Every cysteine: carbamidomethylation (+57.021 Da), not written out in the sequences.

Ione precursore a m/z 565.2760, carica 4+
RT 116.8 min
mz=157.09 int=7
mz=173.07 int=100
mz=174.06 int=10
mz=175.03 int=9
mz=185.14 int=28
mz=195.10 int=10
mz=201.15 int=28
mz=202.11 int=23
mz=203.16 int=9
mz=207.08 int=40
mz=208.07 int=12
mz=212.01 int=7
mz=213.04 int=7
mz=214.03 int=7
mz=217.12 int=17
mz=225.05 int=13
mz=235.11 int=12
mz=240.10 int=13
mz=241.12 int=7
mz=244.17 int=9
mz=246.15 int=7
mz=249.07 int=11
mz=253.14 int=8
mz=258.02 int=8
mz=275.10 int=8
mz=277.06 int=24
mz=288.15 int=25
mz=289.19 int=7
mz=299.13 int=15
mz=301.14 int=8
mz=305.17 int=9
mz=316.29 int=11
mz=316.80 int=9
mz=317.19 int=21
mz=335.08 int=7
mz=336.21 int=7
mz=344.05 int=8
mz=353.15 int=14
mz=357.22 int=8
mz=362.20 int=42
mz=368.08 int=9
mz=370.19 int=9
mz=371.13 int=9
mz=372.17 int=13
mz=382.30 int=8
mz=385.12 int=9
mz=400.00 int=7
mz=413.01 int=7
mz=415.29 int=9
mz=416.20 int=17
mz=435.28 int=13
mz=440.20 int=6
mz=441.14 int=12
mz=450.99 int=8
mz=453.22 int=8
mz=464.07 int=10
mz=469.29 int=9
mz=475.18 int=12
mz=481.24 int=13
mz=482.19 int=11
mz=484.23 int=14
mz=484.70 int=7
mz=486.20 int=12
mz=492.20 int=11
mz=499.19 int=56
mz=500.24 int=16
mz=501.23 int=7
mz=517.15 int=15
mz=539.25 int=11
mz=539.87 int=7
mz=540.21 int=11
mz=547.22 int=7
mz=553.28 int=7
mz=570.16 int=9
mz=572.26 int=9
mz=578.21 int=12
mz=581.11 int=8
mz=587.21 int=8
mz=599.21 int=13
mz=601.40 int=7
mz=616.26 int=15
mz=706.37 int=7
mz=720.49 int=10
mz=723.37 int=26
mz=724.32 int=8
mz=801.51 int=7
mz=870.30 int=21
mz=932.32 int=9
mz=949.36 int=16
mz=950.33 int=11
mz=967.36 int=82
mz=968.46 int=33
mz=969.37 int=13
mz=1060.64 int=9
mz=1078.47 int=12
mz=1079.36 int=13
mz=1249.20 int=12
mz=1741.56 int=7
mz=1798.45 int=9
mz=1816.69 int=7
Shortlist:
1) SLDSNVIASFEQPFSHHGGTK (99%)
Mods: none
Calculated mass: 2257.0764 Da
Precursor neutral mass: 2257.075 Da
Peaks accounted for:
* 173.07 = a2
* 201.15 = b2
* 288.15 = a3 or y3-NH3
* 305.17 = y3
* 316.29 = b3
* 344.05 = y4-H2O
* 362.20 = y4
* 385.12 = b4-H2O
* 484.23 = y9++
* 499.19 = y5
* 500.24 = y5 M+1
* 517.15 = b5
* 539.25 = y10-H2O++
* 599.21 = b6-NH3
* 616.26 = b6
* 706.37 = y7-NH3
* 723.37 = y7
* 724.32 = y7 M+1
* 870.30 = y8
* 949.36 = b17++ or y9-H2O
* 967.36 = y9
* 968.46 = y9 M+1
* 1078.47 = y10-NH3

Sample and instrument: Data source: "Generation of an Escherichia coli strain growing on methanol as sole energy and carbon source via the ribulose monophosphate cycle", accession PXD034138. Organism of origin: Escherichia coli. Recorded for this sample: material: cells. Enzyme: trypsin. Acquired on Orbitrap Fusion Lumos. Expect fragment mass errors of up to 0.5 m/z.